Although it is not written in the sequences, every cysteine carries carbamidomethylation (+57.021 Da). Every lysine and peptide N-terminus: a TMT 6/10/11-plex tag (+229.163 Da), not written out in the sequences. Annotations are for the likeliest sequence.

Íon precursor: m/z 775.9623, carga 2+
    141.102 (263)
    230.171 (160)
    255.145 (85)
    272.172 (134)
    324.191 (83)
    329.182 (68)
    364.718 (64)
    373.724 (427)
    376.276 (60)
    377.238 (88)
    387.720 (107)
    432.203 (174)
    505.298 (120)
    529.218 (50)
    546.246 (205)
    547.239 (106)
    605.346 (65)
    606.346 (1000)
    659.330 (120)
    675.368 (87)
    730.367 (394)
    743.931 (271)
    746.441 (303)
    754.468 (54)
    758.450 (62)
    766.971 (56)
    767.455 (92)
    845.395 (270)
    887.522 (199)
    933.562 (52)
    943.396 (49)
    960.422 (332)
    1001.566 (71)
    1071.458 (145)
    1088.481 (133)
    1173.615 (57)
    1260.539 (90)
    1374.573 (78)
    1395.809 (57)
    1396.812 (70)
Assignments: 376.276 is y1; 933.562 is y7; 766.971 is precursor-H2O++; 767.455 is precursor-NH3++; 230.171 is cleaved tag
Leading candidate: TSTVNGATLTK (low, 55%)

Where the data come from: Sample species: Chlamydomonas reinhardtii. Experimental condition: material: extracellular vesicles from culture medium. The protease used was trypsin. Run on Orbitrap Fusion, fragmented with HCD.